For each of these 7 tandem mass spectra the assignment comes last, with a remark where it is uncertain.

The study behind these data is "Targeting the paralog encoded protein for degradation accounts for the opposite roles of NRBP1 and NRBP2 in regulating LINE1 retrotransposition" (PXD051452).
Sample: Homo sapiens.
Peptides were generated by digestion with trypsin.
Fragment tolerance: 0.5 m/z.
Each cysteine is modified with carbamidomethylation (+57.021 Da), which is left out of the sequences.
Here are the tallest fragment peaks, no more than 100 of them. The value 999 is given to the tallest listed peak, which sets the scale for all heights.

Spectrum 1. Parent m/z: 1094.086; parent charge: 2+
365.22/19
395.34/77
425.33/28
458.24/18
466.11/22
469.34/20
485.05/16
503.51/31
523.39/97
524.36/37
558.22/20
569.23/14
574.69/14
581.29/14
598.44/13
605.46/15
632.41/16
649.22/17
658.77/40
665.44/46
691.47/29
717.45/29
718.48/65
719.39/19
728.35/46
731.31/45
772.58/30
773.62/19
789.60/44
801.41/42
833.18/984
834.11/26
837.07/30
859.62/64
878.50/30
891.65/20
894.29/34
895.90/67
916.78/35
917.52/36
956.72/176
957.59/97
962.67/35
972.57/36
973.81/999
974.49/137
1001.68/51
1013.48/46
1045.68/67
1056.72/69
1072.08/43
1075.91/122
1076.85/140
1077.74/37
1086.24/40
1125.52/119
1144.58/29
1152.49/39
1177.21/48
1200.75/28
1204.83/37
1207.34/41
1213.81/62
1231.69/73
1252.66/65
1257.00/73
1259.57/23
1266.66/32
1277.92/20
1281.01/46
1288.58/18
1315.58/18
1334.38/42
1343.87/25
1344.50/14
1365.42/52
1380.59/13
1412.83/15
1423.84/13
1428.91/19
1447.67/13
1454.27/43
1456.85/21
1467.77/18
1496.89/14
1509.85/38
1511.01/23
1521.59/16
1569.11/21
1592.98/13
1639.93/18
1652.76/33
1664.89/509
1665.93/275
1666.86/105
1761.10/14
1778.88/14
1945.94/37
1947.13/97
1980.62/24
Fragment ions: 859.62: y7, 956.72: y8, 1664.89: y15, 833.18: y15++, 973.81: y18++, 523.39: b5, 717.45: b7, 917.52: b9, 1045.68: b10, 1231.69: b12, 1125.52: y10-NH3, 1252.66: y11-H2O, 1213.81: b12-H2O, 524.36: b5 iso1, 957.59: y8 iso1, 1665.93: y15 iso1
Proposed peptides:
1. LQPALPPEAQSVPE[Methyl]LEEVAR | very weak, 15%
2. LQPALPPEAQSVPELEE[Methyl]VAR | very weak, 10%
3. LQPALPPEAQSVPELE[Methyl]EVAR | very weak, 10%

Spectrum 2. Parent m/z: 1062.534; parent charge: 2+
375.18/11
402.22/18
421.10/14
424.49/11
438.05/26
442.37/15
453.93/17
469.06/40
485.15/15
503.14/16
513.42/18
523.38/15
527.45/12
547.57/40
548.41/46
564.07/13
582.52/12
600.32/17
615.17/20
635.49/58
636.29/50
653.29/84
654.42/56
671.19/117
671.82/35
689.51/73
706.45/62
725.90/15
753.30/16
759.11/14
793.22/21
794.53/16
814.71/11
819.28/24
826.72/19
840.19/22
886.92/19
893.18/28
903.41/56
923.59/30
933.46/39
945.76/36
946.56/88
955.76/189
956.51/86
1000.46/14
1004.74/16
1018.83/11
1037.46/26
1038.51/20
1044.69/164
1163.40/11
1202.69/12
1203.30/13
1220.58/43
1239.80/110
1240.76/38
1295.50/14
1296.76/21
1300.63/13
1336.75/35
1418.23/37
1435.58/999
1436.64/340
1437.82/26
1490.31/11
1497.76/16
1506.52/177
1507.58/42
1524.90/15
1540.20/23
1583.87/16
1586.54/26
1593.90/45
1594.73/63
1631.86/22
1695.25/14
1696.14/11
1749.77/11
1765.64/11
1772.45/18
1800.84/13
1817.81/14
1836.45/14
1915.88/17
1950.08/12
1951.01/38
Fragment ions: 548.41: y4, 635.49: y5, 706.45: y6, 1037.46: y9, 1239.80: y10, 1435.58: y12, 1506.52: y13, 1593.90: y14, 955.76: y17++, 946.56: y17-H2O++, 671.19: b7-H2O, 1038.51: y9 iso1, 1240.76: y10 iso1, 1436.64: y12 iso1, 1507.58: y13 iso1
Proposed peptides:
1. TISQTSAPVW[Oxidation]DESASFLIR | moderate, 75%

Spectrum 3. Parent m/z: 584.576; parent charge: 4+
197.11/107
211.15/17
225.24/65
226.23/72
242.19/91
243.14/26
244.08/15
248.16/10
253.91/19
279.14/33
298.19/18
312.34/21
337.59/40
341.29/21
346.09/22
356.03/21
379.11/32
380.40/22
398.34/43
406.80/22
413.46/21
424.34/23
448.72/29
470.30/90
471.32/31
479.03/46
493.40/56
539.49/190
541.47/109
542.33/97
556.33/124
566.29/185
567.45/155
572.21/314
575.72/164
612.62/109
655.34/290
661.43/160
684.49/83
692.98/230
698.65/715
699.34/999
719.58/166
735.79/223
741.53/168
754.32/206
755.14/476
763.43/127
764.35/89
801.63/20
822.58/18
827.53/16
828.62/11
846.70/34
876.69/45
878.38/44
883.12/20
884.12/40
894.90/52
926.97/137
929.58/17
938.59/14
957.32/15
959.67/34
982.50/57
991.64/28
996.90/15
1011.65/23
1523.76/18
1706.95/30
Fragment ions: 398.34: y6++, 755.14: y12++, 541.47: y13+++, 926.97: y15++, 661.43: y16+++, 741.53: y18+++, 242.19: b2, 827.53: b7, 699.34: b12++, 884.12: b15++, 692.98: y17-H2O+++, 225.24: b2-NH3, 655.34: y10++ or y16-H2O+++, 735.79: y18-H2O+++ or y18-NH3+++
Proposed peptides:
1. LQLETEIEALKEE[Methyl]LLFM[Oxidation]KK | moderate, 65%
2. LQLETEIEALKE[Methyl]ELLFM[Oxidation]KK | very weak, 15%
Protein: Keratin, type I cytoskeletal 18 (KRT18, P05783)

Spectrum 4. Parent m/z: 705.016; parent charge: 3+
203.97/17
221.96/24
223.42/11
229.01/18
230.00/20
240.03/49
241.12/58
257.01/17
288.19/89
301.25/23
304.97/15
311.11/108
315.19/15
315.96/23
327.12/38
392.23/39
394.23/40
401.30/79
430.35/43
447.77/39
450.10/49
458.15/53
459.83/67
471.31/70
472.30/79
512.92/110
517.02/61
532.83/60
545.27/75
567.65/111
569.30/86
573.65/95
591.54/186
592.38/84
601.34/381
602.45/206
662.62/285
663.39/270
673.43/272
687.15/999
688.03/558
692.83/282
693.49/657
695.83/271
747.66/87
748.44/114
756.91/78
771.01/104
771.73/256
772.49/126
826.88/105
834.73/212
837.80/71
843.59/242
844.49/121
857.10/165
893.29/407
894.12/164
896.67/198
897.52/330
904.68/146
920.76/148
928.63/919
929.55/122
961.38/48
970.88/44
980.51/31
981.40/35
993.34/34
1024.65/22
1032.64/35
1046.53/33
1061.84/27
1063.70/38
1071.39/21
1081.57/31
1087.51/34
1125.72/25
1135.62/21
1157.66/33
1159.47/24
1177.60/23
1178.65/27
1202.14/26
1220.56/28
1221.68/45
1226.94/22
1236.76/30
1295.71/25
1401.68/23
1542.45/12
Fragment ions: 288.19: y2, 401.30: y3, 472.30: y4, 601.34: y5, 459.83: y8++, 1032.64: y9, 517.02: y9++, 567.65: y10++, 1220.56: y11, 843.59: y15++, 928.63: y17++, 980.51: b9, 1081.57: b10, 756.91: b14++, 857.10: b16++, 240.03: b2-H2O, 241.12: b2-NH3, 311.11: b3-H2O, 904.68: b17-H2O++, 893.29: b8 or y16++
Proposed peptides:
1. [Acetyl]-SQAVQEHASTNM[Oxidation]GLEAIIR | strong, 85%
Theoretical neutral mass: 2112.0270 Da | Protein: Nuclear receptor corepressor 2 (NCOR2, Q9Y618)

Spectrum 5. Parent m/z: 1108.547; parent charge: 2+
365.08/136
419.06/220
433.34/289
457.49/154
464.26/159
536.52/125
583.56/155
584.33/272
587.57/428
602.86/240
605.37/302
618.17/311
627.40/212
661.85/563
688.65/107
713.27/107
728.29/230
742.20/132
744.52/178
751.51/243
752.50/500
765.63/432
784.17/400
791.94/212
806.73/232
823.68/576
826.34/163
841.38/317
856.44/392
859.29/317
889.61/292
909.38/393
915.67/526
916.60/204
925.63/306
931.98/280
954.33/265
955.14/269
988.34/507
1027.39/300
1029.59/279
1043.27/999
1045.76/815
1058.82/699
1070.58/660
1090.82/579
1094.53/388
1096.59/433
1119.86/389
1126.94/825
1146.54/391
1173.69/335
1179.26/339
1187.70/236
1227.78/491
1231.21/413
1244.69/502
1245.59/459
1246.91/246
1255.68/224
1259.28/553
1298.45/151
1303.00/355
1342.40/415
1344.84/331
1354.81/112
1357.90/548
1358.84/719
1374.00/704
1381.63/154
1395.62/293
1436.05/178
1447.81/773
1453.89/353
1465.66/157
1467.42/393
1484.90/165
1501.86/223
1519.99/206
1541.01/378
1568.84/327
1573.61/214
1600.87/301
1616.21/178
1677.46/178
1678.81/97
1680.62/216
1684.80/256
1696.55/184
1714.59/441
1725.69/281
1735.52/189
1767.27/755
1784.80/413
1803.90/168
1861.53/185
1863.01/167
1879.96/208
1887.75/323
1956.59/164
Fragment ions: nothing assigned
Proposed peptides: no peptide assigned

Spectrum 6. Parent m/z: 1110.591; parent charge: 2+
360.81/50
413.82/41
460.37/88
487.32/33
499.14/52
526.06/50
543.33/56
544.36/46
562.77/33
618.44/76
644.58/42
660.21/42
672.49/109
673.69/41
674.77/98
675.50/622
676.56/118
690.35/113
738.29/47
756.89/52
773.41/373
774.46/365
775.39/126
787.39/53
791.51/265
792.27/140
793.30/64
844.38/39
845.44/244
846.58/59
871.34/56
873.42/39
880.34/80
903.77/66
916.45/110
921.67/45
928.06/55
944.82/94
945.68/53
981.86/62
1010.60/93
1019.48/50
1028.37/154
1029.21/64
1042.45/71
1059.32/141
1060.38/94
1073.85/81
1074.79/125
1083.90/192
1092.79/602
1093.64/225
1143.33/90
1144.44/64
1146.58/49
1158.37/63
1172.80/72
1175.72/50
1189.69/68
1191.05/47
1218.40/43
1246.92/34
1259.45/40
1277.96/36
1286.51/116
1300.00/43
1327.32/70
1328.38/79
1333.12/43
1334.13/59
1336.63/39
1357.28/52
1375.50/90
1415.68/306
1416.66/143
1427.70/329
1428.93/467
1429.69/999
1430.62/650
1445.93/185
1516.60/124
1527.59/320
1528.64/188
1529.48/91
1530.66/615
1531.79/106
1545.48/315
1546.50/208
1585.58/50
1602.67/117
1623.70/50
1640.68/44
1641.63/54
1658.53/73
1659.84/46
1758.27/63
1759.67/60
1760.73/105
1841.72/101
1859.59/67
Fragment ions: 460.37: y4, 618.44: y6, 675.50: y7, 845.44: y9, 916.45: y10, 1059.32: y11, 1429.69: y15, 1530.66: y16, 690.35: b6, 791.51: b7, 1375.50: b13, 1545.48: b15, 1602.67: b16, 1659.84: b17, 1760.73: b18, 543.33: y5-H2O, 1042.45: y11-NH3, 1640.68: y17-H2O, 773.41: b7-H2O, 871.34: b8-NH3, 1143.33: b11-H2O, 1286.51: b12-H2O, 1527.59: b15-H2O, 1585.58: b16-NH3, 1841.72: b19-H2O, 676.56: y7 iso1, 846.58: y9 iso1, 1060.38: y11 iso1, 1430.62: y15 iso1, 1531.79: y16 iso1, 1546.50: b15 iso1
Proposed peptides:
1. AFELTQTPSSVE[Methyl]AAVGGTVTIK | strong, 90%
Theoretical neutral mass: 2219.1685 Da

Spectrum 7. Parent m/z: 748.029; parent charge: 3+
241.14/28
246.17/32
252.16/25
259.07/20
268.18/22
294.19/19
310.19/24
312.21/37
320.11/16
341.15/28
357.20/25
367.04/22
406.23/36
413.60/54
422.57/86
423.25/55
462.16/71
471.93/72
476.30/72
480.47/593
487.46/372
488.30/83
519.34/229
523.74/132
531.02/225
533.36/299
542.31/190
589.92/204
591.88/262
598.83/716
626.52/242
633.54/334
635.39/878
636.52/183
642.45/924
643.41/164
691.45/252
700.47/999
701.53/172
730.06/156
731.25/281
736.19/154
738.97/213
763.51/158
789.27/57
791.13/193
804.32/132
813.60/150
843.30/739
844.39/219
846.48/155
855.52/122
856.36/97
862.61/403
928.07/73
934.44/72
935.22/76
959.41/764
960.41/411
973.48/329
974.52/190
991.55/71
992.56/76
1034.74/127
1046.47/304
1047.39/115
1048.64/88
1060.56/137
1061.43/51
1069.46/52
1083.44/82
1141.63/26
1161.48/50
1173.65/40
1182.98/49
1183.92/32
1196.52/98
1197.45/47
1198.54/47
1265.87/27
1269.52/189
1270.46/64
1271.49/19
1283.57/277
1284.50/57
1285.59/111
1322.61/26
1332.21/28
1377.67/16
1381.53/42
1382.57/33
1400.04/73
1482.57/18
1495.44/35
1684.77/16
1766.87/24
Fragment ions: nothing assigned
Proposed peptides: no reliable match